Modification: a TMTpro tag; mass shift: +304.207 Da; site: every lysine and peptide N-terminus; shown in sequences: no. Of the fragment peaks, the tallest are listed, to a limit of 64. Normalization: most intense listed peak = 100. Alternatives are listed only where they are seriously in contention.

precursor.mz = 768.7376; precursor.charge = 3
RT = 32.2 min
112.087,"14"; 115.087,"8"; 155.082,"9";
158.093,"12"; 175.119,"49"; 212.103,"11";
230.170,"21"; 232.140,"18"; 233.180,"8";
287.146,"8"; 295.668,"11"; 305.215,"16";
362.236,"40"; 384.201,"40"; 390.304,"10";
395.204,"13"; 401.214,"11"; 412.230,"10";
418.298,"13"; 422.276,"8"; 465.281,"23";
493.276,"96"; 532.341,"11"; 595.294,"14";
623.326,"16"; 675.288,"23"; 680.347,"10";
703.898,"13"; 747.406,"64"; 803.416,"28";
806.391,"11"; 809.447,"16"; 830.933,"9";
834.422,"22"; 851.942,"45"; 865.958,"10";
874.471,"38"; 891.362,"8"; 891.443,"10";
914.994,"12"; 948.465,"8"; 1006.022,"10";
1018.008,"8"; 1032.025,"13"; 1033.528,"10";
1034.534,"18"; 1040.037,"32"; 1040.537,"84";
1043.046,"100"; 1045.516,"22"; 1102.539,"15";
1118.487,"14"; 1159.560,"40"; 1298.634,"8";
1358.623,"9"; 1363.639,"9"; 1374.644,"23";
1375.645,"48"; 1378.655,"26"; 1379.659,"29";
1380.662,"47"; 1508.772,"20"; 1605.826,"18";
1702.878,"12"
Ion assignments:
  175.12 y1+
  232.14 y2+
  362.24 b1+
  493.28 b2+
  703.90 b12++
  809.45 b15++
  914.99 b18++
  158.09 y1-NH3+
  412.23 y4-CH4SO+
  623.33 y7-CH4SO+
  680.35 y8-CH4SO+
  834.42 y10-CH4SO+
  891.44 y11-CH4SO+
  948.47 y12-CH4SO+
  1045.52 y13-CH4SO+
  1102.54 y14-CH4SO+
  1159.56 y15-CH4SO+
  465.28 a2+
  747.41 parent-CH4SO+++
  112.09 R-NH3 immonium
  305.22 tag ion
Best candidate: GMPPPLR[+28.0313]GGPGGPGGPGGPM[+15.9949]GR (prob. 35%) or none of these (prob. 65%)
Observed mass: 2303.191 Da

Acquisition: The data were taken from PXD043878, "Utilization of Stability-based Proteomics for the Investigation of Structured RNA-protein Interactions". The sample comes from Homo sapiens. Experimental condition: strain: LNCaP; material: nuclear lysate. The digesting enzyme was trypsin. Spectra were recorded on Orbitrap Exploris 480 using HCD fragmentation.